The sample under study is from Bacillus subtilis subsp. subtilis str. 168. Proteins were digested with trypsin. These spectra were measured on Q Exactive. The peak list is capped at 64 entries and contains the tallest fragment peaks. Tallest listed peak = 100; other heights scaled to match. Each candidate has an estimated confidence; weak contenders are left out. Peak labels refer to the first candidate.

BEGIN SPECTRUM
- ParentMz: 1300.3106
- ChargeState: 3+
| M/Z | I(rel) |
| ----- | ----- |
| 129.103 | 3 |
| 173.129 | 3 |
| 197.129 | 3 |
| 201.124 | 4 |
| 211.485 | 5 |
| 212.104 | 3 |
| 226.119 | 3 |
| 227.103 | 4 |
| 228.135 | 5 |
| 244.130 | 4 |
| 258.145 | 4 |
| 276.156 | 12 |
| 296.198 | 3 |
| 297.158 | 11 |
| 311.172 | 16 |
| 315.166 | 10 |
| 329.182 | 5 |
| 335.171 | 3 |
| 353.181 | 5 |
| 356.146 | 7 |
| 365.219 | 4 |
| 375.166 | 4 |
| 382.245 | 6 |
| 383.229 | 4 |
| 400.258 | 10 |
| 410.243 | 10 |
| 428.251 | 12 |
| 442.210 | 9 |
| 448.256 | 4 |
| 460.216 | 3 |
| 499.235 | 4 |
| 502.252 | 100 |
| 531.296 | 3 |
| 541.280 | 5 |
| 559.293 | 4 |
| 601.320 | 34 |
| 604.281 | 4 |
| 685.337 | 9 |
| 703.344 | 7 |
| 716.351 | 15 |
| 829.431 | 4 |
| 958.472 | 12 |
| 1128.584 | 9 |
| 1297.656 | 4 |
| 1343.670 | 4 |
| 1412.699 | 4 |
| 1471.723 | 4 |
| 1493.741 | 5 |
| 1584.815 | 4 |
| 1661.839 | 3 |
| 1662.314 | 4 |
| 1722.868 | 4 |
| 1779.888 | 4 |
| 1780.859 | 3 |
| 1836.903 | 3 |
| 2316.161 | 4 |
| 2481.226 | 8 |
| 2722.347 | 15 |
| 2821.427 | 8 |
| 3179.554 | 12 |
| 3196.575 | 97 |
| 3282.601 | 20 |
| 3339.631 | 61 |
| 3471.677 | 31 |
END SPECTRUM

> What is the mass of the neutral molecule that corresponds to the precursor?
In daltons, 3897.910, from (m/z − 1.00728) × 3.

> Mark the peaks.
y2 +EK 276.156 | y4 +PE 502.252 | y5 +V 601.320 | y6 +D 716.351 | y7 +I 829.431 | y8 +E 958.472 | y10 +GI 1128.584 | y12 +SQ 1343.670 | y13 +Q 1471.723 | y14 +I 1584.815 | y16 +DH 1836.903 | y21 2481.226 | y22^2+ +L 1297.656 | y27 3196.575 | y30 +MGS 3471.677 | b3 +AGV 228.135 | b4 +S 315.166 | b5 +L 428.251 | b6 +M 559.293 | b8 +GS 703.344 | y1-H2O 129.103 | y2-H2O 258.145 | y20-H2O 2316.161 | y27-NH3 3179.554 | y29-NH3^2+ 1662.314 | b4-H2O 297.158 | b5-H2O 410.243 | b6-H2O 541.280 | b8-H2O 685.337 | a5 400.258 | a6 531.296 | int. SL-CO 173.129 | int. VP 197.129 | int. SL 201.124 | int. PN 212.104 | int. GVS-H2O 226.119 | int. PE 227.103 | int. GVS 244.130 | int. IQS-H2O 311.172 | int. IQS 329.182 | int. PEE 356.146 | int. PNY 375.166

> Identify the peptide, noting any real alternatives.
- AGVSLMGSPNYVELFQQQIDHIQSQGIEIDVPEEK: confident, 99%

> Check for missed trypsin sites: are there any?
It has none.